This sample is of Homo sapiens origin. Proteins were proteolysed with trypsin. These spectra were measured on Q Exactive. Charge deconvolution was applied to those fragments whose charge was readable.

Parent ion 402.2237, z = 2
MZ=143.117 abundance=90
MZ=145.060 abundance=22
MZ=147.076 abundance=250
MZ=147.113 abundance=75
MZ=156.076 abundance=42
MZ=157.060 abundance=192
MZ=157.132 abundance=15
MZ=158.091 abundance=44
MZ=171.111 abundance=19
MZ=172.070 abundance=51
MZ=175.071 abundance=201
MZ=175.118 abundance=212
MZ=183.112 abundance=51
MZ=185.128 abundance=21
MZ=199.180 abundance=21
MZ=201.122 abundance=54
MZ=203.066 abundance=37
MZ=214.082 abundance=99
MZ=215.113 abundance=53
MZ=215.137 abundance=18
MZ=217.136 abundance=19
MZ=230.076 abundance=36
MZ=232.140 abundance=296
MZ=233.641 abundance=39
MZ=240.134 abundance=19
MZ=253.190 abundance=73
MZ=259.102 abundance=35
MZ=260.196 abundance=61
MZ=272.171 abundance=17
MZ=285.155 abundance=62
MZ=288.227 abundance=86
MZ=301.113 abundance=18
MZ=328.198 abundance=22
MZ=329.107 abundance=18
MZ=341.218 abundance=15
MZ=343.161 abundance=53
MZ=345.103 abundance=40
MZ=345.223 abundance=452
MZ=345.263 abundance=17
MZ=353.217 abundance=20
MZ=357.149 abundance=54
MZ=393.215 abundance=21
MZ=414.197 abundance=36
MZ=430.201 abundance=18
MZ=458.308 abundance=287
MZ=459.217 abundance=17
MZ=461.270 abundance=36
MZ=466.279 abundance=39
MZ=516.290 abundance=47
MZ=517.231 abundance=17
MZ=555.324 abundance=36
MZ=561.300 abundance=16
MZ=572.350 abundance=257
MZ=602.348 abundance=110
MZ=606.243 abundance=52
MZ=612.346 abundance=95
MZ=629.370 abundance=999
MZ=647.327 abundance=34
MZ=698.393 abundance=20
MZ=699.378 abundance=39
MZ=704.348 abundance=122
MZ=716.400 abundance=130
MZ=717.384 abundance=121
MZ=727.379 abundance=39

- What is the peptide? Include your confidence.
  SSGNLLGR
Confidence: 99%

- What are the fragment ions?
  {"y1": 175.12, "y2": 232.14, "y3": 345.22, "y4": 458.31, "y5": 572.35, "y6": 629.37, "y7": 716.40, "b2": 175.07, "b5": 459.22, "y1-17": 158.09, "y2-17": 215.11, "y3-17": 328.20, "y5-17": 555.32, "y6-17": 612.35, "y7-18": 698.39, "y7-17": 699.38, "b2-18": 157.06, "b3-18": 214.08, "b4-17": 329.11, "a2": 147.08, "prec-18(2+)": 393.22, "int LG-28": 143.12, "int SG": 145.06, "int LG": 171.11, "int GN": 172.07, "int SGN": 259.10, "int GNL": 285.16, "int NLL": 341.22}

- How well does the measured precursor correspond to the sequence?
  The m/z should be 402.2221 in theory, so the error is +3.9 ppm.

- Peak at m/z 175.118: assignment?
  Peak at m/z 175.118, assigned y1: the last residue (R), charge 1+.

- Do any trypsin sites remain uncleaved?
  There are none.